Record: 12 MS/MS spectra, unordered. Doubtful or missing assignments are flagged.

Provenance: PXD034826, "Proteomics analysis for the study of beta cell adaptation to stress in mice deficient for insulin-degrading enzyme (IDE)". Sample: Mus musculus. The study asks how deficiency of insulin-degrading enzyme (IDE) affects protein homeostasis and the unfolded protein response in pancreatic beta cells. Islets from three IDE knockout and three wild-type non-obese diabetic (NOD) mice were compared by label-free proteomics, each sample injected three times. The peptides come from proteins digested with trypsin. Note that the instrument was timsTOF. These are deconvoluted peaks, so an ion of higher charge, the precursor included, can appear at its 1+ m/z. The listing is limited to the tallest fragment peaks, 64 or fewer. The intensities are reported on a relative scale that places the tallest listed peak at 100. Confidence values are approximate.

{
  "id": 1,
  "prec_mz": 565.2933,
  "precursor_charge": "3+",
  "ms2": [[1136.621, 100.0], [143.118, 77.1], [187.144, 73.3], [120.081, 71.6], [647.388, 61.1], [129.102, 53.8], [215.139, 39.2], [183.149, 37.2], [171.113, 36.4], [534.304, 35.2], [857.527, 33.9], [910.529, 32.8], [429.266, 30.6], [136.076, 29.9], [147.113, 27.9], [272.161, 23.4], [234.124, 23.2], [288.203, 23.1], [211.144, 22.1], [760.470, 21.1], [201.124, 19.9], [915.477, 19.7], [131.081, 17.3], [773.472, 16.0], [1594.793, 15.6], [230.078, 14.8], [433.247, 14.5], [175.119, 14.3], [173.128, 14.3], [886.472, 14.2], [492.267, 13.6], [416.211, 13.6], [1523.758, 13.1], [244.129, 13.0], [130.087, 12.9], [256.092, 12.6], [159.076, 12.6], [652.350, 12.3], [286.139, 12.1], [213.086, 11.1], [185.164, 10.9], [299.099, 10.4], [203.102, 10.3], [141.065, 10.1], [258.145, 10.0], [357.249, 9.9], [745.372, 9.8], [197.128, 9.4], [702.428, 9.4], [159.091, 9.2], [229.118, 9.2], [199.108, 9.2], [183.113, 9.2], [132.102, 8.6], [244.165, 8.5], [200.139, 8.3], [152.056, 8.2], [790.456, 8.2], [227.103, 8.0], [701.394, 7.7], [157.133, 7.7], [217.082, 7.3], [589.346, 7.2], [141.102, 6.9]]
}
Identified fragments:
* 132.10 = y1 +L
* 433.25 = y4 +PGF
* 589.35 = y5 +R
* 702.43 = y6 +L
* 773.47 = y7 +A
* 910.53 = y8 +H
* 1136.62 = y10 +PE
* 1523.76 = y14
* 1594.79 = y15 +A
* 171.11 = b2 +VA
* 143.12 = a2
* 120.08 = imm(F)
Putative peptide: VANDSAPEHALRPGFL
Reliability: secure, 99%
Other possibilities: nothing close
Elemental formula: C75H116N22O23 | Bonds covered: 9 of 15 | Termini: one end was not made by the enzyme

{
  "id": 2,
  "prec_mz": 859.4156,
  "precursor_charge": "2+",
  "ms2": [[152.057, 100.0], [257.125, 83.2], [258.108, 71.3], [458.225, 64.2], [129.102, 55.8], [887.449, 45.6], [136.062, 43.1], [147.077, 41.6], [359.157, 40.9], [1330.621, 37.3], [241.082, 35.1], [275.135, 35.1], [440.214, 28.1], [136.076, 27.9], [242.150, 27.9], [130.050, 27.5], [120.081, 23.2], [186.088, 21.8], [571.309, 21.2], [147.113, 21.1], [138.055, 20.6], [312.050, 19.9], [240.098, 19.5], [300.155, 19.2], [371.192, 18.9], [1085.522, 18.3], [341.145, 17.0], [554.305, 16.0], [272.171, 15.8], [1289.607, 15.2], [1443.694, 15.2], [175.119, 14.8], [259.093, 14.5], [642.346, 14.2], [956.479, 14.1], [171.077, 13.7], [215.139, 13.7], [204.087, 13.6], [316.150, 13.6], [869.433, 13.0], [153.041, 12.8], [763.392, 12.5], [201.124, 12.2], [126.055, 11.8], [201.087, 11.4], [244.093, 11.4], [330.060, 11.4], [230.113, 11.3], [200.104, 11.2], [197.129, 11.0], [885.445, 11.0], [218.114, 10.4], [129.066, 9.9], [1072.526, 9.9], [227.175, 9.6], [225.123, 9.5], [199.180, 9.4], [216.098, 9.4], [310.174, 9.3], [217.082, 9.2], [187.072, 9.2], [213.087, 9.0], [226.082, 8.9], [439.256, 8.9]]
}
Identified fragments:
* 147.08 = y1 +Q
* 275.14 = y2 +Q
* 887.45 = b8
* 1072.53 = b10 +GQ
* 1330.62 = b12 +EE
* 1443.69 = b13 +I
* 129.07 = y1-H2O
* 130.05 = y1-NH3
* 257.13 = y2-H2O
* 258.11 = y2-NH3
* 371.19 = y3-NH3
* 869.43 = b8-H2O
* 316.15 = int(LSD)
Putative peptide: KLSDDNTIGQEEIQQ
Reliability: probable, 90%
Other possibilities: nothing close
Elemental formula: C70H116N20O30 | Bonds covered: 5 of 14 | Termini: one end was not made by the enzyme

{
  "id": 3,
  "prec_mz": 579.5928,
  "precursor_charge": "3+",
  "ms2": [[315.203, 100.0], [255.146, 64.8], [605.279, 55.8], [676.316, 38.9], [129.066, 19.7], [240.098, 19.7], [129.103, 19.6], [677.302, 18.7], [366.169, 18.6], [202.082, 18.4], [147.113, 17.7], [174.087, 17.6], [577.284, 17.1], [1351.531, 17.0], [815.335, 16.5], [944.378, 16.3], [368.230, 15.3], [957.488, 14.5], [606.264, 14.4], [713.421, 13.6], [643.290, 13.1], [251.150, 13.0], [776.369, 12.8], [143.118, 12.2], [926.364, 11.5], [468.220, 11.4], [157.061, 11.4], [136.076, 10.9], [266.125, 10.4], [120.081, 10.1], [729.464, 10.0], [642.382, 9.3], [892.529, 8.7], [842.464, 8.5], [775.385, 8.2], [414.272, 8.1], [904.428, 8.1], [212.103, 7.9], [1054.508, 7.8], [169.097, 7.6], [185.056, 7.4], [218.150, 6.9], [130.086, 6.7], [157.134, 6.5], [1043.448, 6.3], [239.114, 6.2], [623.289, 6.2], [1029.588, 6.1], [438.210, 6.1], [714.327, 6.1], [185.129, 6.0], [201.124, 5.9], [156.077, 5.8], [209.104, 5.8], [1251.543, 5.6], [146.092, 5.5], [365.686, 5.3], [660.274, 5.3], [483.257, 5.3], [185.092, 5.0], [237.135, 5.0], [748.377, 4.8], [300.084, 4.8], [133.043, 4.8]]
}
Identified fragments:
* 676.32 = y6
* 643.29 = b6
* 1043.45 = b10-H2O
* 201.12 = a2
Putative peptide: IDDLDAEAAM[+15.9949]DISEGR
Reliability: uncertain, 45%
Other possibilities: NPFTLGDSSNPDQSEK at M+1 (outside chance, 10%)
More than one peptide fits the precursor and some of the fragments.

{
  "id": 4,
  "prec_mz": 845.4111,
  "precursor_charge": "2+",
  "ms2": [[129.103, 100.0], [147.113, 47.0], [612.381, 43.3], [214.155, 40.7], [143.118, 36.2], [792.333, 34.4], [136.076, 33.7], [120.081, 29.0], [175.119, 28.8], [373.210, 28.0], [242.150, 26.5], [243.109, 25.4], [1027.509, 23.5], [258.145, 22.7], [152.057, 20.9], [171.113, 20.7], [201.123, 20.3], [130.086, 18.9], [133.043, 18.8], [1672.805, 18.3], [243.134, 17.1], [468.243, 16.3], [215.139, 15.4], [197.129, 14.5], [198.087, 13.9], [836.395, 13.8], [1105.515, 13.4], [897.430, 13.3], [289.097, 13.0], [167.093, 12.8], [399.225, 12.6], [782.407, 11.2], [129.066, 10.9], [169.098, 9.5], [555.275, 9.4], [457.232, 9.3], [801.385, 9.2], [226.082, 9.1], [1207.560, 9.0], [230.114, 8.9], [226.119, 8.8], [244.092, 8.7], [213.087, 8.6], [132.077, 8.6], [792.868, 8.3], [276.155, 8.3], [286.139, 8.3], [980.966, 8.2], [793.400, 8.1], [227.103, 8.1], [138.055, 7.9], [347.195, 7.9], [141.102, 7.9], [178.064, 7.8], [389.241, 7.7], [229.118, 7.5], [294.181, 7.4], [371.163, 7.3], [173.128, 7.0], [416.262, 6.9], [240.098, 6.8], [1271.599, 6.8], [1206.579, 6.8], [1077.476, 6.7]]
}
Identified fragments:
* 147.11 = y1 +K
* 294.18 = y2 +F
* 468.24 = y4 +SS
* 782.41 = y7 +NTV
* 897.43 = y8 +N[+0.9840]
* 1105.52 = y10 +HA
* 1206.58 = y11 +T
* 243.11 = b2 +NQ
* 371.16 = b3 +Q
* 793.40 = b7
* 129.10 = y1-H2O
* 130.09 = y1-NH3
* 226.08 = b2-NH3
* 836.40 = parent-H2O 2+
* 120.08 = imm(F)
Putative peptide: NQQITHAN[+0.9840]NTVSSFK
Reliability: probable, 90%
Other possibilities: NQQITHANN[+0.9840]TVSSFK (outside chance, 5%)
The doubt is over which residue is modified.
Elemental formula: C71H112N22O26 | Bonds covered: 9 of 14

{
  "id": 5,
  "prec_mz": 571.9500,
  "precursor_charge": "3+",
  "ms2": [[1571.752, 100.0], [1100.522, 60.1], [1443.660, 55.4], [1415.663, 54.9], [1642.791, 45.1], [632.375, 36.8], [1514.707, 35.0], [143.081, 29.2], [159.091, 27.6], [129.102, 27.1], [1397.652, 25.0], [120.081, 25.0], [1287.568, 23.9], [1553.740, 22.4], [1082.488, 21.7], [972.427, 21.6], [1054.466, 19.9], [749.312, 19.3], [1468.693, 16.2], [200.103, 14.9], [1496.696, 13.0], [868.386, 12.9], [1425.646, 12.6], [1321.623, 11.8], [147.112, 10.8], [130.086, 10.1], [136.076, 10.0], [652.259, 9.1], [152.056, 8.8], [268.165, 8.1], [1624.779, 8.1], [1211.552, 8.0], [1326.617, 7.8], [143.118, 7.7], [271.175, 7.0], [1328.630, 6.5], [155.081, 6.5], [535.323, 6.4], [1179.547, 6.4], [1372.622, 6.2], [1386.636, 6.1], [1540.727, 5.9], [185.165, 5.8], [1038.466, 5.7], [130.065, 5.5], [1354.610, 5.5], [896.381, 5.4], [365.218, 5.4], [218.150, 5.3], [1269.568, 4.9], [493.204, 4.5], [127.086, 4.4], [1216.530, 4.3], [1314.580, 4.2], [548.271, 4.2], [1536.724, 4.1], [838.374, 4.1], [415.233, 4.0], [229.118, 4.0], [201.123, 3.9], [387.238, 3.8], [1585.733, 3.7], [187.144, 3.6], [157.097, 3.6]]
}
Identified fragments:
* 147.11 = y1 +K
* 218.15 = y2 +A
* 365.22 = y3 +F
* 535.32 = y5 +GL
* 268.17 = y5 2+
* 632.38 = y6 +P
* 1328.63 = y11
* 1415.66 = y12 +S
* 1571.75 = y14 +GV
* 1642.79 = y15 +A
* 548.27 = y15 3+
* 143.08 = b2 +AA
* 200.10 = b3 +G
* 652.26 = b7
* 749.31 = b8 +P
* 896.38 = b9 +F
* 1082.49 = b10 +W
* 1179.55 = b11 +P
* 1496.70 = b14 +GLF
* 129.10 = y1-H2O
* 130.09 = y1-NH3
* 201.12 = y2-NH3
* 1211.55 = y10-H2O
* 1397.65 = y12-H2O
* 1553.74 = y14-H2O
* 1624.78 = y15-H2O
* 1054.47 = a10
* 1468.69 = a14
* 127.09 = int(PG-CO)
* 155.08 = int(PG)
* 157.10 = int(GV)
* 415.23 = int(PGLF)
* 120.08 = imm(F)
* 159.09 = imm(W)
Putative peptide: AAGVSVEPFWPGLFAK + a potassium ion in place of a proton (+37.956 Da) (site open)
Reliability: probable, 90%
Other possibilities: nothing close

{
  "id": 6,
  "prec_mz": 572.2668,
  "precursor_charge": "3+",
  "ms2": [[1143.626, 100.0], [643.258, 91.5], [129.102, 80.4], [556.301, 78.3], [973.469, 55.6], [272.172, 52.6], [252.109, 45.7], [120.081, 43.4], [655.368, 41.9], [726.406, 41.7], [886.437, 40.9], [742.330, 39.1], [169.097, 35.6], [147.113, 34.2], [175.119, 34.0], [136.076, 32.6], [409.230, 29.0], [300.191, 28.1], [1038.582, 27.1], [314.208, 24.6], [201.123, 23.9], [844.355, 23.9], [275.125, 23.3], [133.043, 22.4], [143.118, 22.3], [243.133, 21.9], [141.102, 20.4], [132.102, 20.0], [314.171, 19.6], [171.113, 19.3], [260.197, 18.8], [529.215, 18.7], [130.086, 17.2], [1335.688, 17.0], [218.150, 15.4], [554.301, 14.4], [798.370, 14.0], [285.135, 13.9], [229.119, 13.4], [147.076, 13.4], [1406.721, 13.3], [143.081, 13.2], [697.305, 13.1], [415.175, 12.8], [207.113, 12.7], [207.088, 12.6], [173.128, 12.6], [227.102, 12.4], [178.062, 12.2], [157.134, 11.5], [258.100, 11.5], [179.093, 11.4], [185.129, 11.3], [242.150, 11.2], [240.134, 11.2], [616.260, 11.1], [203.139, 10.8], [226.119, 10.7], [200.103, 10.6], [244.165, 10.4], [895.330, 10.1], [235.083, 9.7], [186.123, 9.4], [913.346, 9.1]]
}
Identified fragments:
* 175.12 = y1 +R
* 272.17 = y2 +P
* 409.23 = y3 +H
* 556.30 = y4 +F
* 655.37 = y5 +V
* 726.41 = y6 +A
* 886.44 = y7 +C[+57.0215]
* 973.47 = y8 +S
* 252.11 = b2 +[+57.0215]-GH
* 415.18 = b3 +Y
* 529.22 = b4 +N
* 643.26 = b5 +N
* 742.33 = b6 +V
* 143.12 = int(AV-CO)
* 171.11 = int(AV)
* 285.14 = int(FH)
* 120.08 = imm(F)
* 133.04 = imm(C(cam))
* 136.08 = imm(Y)
Putative peptide: [+57.0215]-GHYNNVSC[+57.0215]AVFHPR
Reliability: favoured, 70%
Other possibilities: nothing close

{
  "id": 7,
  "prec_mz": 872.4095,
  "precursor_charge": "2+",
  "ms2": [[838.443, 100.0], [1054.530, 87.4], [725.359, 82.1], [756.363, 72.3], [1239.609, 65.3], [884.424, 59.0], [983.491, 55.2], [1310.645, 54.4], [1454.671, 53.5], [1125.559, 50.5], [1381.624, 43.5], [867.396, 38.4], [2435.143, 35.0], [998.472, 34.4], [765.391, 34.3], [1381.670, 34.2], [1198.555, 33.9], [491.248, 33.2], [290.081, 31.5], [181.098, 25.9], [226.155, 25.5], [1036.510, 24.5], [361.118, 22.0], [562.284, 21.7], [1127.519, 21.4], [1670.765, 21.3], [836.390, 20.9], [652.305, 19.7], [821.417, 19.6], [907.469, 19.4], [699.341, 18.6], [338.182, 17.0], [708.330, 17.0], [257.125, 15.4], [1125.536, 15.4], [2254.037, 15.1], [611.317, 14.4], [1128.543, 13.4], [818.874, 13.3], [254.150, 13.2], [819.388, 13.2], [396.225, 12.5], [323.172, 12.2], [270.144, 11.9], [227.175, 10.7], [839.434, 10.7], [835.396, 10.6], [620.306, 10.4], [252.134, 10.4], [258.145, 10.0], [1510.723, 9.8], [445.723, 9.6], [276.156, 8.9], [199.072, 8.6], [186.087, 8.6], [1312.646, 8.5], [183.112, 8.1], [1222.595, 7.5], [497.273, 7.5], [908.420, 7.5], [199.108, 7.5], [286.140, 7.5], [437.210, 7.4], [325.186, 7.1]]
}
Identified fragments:
* 819.39 = y6
* 1198.56 = b10
Putative peptide: [+57.0215]-TQPPEDISC[+57.0215]IAWNR
Reliability: uncertain, 40%
Other possibilities: nothing close

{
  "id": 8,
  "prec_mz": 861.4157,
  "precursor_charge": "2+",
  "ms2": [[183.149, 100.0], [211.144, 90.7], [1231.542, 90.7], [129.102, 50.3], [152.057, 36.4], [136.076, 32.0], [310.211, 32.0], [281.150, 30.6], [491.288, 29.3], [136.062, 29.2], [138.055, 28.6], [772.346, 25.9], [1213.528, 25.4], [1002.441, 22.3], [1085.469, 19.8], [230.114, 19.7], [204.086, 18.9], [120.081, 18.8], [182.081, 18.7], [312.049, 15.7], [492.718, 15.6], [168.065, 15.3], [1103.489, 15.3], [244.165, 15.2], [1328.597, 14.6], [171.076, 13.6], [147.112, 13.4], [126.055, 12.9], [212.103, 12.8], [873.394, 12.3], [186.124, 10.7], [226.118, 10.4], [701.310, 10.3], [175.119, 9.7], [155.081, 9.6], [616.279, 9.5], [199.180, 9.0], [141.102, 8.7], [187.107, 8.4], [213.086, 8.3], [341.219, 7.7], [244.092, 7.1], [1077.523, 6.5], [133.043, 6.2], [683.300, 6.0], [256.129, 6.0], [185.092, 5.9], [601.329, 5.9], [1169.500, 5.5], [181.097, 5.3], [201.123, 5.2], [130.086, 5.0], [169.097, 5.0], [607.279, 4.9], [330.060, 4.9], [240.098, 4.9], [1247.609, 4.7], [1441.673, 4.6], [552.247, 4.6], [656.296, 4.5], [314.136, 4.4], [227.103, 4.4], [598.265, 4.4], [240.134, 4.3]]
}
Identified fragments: -
Putative peptide: no confident match

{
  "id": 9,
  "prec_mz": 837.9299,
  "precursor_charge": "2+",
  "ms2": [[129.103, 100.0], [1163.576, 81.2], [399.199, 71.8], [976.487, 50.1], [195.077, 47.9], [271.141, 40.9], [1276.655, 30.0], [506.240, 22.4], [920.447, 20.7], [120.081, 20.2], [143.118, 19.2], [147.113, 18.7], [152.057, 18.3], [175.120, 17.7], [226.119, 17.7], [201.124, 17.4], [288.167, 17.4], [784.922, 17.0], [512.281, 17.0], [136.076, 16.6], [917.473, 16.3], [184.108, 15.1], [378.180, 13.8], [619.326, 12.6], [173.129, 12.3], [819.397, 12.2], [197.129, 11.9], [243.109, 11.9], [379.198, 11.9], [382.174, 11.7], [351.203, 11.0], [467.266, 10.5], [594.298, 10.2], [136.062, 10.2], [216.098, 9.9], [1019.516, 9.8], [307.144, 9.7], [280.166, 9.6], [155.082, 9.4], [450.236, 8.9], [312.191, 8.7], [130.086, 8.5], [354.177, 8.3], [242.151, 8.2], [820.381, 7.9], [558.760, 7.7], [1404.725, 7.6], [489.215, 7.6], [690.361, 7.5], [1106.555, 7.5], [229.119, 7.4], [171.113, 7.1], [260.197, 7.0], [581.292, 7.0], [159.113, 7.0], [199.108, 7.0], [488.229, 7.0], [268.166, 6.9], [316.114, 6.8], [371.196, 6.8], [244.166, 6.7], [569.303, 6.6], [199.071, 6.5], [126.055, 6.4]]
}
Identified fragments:
* 147.11 = y1 +K
* 307.14 = y2 +C[+57.0215]
* 378.18 = y3 +A
* 506.24 = y4 +Q
* 619.33 = y5 +I
* 690.36 = y6 +A
* 819.40 = y7 +E
* 920.45 = y8 +T
* 1019.52 = y9 +V
* 1106.56 = y10 +S
* 1163.58 = y11 +G
* 1276.66 = y12 +I
* 1404.73 = y13 +Q
* 271.14 = b2 +[+57.0215]-VN
* 399.20 = b3 +Q
* 512.28 = b4 +I
* 569.30 = b5 +G
* 130.09 = y1-NH3
* 488.23 = y4-H2O
* 489.22 = y4-NH3
* 382.17 = b3-NH3
* 129.10 = a1
* 143.12 = int(IG-CO)
* 171.11 = int(IG)
* 173.13 = int(VT-CO)
* 201.12 = int(VT)
* 242.15 = int(QI)
* 243.11 = int(NQ)
Putative peptide: [+57.0215]-VNQIGSVTEAIQAC[+57.0215]K
Reliability: favoured, 70%
Other possibilities: nothing close

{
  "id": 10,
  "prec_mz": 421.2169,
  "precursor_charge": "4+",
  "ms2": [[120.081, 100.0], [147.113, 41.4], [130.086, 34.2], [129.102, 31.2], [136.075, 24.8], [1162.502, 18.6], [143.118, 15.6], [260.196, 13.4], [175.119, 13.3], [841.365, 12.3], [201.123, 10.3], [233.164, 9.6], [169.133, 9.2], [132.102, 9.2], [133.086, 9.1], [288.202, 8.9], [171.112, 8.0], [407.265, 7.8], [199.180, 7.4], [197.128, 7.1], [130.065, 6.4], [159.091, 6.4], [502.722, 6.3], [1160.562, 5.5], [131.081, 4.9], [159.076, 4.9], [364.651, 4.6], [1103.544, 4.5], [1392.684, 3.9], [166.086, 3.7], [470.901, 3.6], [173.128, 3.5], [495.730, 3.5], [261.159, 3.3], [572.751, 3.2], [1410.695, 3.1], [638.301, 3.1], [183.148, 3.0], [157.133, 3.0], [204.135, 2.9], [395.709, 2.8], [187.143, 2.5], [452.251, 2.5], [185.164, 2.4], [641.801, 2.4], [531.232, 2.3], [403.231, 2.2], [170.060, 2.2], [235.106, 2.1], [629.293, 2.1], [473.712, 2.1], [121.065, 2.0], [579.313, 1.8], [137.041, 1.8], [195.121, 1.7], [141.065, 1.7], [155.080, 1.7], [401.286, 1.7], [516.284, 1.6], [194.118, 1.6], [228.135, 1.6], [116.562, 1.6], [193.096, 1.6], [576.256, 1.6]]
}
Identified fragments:
* 147.11 = y1 +K
* 260.20 = y2 +I
* 407.27 = y3 +F
* 204.14 = y3 2+
* 579.31 = y5 +GD
* 1410.70 = y13
* 171.11 = b2 +LG
* 1103.54 = b11
* 1160.56 = b12 +G
* 129.10 = y1-H2O
* 130.09 = y1-NH3
* 1392.68 = y13-H2O
* 143.12 = a2
* 131.08 = int(GT-CO)
* 141.07 = int(GT-H2O)
* 159.08 = int(GT)
* 169.13 = int(PV-CO)
* 197.13 = int(PV)
* 233.16 = int(FI-CO)
* 261.16 = int(FI)
* 120.08 = imm(F)
Putative peptide: LGTPVLQALGDGDFIK and a calcium ion in place of two protons (+37.947 Da), position not fixed by the fragments
Reliability: uncertain, 40%
Other possibilities: nothing close

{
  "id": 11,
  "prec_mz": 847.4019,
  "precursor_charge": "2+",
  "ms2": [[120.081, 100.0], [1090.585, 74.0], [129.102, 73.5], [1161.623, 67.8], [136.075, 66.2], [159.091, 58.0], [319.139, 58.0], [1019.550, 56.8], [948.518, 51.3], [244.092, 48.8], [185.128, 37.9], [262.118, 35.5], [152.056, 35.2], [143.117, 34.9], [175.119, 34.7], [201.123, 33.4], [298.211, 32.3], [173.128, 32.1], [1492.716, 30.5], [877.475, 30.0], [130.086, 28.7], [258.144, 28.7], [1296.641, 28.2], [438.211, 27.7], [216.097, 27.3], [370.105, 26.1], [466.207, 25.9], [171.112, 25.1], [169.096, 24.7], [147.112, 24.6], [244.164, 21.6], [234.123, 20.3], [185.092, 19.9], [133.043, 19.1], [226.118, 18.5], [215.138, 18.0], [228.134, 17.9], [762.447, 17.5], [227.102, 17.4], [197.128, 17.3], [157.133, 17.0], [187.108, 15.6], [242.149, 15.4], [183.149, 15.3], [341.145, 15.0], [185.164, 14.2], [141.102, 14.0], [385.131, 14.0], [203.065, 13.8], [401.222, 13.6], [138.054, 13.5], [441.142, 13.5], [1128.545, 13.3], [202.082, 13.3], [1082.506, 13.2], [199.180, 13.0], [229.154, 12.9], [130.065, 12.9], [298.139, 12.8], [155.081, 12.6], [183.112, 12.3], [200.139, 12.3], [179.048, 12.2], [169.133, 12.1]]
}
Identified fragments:
* 175.12 = y1 +R
* 762.45 = y6
* 877.48 = y7 +D
* 948.52 = y8 +A
* 1019.55 = y9 +A
* 1090.59 = y10 +A
* 1161.62 = y11 +A
* 203.07 = b2 +SD
* 120.08 = imm(F)
Putative peptide: SDSNEAAAADVLEFVR
Reliability: secure, 99%
Other possibilities: nothing close
Elemental formula: C71H112N20O28 | Bonds covered: 8 of 15 | Termini: one end was not made by the enzyme

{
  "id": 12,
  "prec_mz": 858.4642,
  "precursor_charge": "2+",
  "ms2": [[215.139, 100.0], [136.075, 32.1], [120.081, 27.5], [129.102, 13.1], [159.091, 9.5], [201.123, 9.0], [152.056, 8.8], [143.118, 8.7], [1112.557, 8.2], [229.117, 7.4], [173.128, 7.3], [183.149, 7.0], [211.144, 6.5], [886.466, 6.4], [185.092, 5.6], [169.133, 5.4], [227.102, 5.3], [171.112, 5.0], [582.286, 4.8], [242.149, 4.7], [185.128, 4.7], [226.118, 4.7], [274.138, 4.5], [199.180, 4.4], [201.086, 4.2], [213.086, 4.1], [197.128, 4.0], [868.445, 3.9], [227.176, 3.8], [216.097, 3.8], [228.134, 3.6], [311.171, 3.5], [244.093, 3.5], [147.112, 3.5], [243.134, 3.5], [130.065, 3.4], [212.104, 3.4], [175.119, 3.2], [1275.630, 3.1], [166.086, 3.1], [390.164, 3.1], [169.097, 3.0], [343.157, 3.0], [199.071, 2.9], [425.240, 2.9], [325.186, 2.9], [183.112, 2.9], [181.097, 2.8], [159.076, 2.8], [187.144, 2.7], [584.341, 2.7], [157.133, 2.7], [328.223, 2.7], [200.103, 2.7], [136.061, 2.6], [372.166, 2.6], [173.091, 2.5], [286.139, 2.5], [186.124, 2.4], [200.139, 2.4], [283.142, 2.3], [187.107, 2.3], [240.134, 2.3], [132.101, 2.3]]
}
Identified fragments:
* 215.14 = y2 +PV
* 328.22 = y3 +L
* 185.13 = b2 +IA
* 584.34 = b6
* 886.47 = b9 +SQS
* 1112.56 = b11 +PE
* 1275.63 = b12 +Y
* 197.13 = y2-H2O
* 325.19 = b4-H2O
* 868.45 = b9-H2O
* 157.13 = a2
* 159.08 = int(AS)
* 173.13 = int(SL-CO)
* 183.11 = int(SL-H2O)
* 183.15 = int(LP-CO)
* 185.09 = int(SP)
* 199.18 = int(LL-CO)
* 201.12 = int(SL)
* 211.14 = int(LP)
* 216.10 = int(QS)
* 227.10 = int(PE)
* 227.18 = int(LL)
* 242.15 = int(LQ)
* 390.16 = int(PEY)
* 136.08 = imm(Y)
Putative peptide: IAASLQSQSPEYLLPV
Reliability: probable, 90%
Other possibilities: nothing close
Elemental formula: C78H126N18O25 | Bonds covered: 7 of 15 | Termini: one end was not made by the enzyme